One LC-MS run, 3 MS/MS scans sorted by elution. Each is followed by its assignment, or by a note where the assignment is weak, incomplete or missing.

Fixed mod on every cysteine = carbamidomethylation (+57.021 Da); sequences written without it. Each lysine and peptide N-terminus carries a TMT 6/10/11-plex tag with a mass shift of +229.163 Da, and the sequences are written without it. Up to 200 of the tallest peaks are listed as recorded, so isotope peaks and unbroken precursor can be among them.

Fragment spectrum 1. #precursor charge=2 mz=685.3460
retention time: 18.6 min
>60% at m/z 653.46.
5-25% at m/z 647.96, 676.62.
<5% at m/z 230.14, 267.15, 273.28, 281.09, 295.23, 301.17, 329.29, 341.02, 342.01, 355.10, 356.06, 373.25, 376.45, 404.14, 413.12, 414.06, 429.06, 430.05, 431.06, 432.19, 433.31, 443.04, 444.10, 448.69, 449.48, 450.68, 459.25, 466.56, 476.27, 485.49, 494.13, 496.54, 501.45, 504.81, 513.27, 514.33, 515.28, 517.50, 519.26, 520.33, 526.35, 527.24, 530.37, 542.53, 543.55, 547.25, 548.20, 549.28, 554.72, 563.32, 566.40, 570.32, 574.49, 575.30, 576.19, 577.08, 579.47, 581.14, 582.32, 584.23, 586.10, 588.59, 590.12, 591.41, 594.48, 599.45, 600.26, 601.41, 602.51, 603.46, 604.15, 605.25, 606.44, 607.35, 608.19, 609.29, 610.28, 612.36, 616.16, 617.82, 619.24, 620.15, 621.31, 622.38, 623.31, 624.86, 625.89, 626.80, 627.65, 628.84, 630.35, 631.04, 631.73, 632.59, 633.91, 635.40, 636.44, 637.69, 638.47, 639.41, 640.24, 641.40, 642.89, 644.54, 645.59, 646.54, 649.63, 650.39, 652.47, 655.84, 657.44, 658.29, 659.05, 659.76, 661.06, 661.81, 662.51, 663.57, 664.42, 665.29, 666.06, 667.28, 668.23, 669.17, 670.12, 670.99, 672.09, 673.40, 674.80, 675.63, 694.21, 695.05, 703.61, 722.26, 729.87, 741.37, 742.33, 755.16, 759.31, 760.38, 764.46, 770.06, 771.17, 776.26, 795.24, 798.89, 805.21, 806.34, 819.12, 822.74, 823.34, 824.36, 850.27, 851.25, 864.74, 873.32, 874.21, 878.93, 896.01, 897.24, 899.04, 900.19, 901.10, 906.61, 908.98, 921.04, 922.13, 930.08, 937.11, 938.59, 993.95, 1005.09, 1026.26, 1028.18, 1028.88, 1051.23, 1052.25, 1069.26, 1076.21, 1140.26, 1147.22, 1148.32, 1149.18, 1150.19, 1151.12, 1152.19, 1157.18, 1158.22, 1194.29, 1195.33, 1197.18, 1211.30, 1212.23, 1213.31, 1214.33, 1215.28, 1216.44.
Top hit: AMDEM(ox)NGK
Match probability: 75%
Other contenders: AM(ox)DEMNGK (prob. 15%)
The site of the modification is ambiguous.
Peaks accounted for under the best match: -

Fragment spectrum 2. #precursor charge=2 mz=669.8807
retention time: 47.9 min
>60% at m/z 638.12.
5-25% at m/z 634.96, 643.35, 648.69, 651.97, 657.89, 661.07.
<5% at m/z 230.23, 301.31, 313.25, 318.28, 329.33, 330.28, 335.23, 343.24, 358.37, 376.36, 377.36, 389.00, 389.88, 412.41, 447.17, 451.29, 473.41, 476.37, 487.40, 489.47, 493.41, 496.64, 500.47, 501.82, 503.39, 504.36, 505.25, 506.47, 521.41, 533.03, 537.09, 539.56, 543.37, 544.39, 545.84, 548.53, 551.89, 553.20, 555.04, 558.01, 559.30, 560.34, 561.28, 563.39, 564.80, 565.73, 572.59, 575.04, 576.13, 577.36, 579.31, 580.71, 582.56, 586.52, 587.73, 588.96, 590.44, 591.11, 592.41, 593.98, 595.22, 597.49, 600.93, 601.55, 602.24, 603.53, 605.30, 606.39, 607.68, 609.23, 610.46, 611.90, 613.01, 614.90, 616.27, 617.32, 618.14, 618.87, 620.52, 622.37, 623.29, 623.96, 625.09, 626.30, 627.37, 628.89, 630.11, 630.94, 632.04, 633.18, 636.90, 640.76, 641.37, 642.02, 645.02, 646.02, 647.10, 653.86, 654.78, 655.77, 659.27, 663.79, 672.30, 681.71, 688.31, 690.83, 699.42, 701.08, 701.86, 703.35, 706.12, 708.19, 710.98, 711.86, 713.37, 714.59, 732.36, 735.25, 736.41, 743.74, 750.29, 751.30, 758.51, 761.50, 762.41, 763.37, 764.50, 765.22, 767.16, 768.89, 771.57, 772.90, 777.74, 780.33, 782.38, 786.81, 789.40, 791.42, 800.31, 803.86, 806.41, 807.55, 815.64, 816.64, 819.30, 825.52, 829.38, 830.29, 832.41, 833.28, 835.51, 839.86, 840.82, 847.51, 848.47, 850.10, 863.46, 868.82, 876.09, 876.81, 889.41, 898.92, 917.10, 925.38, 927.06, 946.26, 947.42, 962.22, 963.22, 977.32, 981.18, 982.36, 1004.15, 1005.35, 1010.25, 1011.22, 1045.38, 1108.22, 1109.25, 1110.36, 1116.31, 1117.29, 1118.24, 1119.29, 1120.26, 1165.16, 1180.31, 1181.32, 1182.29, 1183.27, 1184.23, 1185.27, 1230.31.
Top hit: VM(ox)MEVQK
Match probability: 80%
Other contenders: VMM(ox)EVQK (prob. 10%)
The site of the modification is ambiguous.
Peaks accounted for under the best match: y1 (376.36); y1 isotope (377.36); y3 (603.53); parent-H2O 2+ (661.07)

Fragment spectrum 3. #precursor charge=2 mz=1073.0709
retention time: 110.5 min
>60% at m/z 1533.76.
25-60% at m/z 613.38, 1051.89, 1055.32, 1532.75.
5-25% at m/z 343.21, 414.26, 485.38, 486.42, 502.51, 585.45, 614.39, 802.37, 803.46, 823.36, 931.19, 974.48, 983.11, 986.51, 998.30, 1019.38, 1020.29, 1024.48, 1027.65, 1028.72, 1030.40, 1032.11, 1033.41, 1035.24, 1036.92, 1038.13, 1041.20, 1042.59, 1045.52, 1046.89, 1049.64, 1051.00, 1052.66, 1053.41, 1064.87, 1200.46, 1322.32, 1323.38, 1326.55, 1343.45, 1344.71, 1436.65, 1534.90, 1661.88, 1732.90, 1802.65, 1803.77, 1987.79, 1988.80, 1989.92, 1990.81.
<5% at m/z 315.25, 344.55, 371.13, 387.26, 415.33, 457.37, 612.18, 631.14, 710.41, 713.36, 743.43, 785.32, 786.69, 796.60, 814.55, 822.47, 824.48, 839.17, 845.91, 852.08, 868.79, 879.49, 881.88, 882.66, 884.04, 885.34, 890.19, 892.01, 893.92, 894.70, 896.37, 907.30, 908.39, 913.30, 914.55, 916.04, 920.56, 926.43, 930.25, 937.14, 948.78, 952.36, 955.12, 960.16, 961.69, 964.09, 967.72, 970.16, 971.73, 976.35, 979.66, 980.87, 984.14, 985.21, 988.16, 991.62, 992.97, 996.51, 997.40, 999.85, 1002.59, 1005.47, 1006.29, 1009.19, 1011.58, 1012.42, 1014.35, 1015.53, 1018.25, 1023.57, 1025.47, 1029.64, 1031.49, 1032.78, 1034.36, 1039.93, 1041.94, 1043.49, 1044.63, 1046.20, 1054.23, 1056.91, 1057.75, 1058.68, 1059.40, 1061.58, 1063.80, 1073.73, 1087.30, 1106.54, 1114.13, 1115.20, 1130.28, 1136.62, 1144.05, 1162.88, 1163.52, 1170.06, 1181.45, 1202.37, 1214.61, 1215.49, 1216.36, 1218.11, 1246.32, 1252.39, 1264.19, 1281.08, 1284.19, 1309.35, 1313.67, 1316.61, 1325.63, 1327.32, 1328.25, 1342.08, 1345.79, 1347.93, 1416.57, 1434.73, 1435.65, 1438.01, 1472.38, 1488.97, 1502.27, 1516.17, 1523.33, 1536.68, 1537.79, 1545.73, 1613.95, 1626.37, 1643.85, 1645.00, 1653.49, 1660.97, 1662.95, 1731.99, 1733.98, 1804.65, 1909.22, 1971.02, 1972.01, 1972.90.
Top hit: LAAQPLCMTQPTASGTLR
Match probability: 99%
Other contenders: nothing close
Peaks accounted for: a1 (315.25); b1 (343.21); b2 (414.26); b2 isotope (415.33); b3 (485.38); a4 (585.45); b4 (613.38); b4 isotope (614.39); b5 (710.41); y8 (802.37); b10-H2O (1325.63); y14 (1532.75); b17 (1971.02); b17 isotope (1972.01)

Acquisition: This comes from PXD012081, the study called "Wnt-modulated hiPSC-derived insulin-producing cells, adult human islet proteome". The specimen is from Homo sapiens. Sample details: run type: fraction series; material: hiPSC-derived pancreatic endocrine cells and adult pancreatic islets (mixed in TMT pool); extract: basic pH reversed-phase peptide fraction. Protein digestion was performed with trypsin. Acquisition: CID on Orbitrap Fusion. Expect fragment mass errors of up to 0.5 m/z.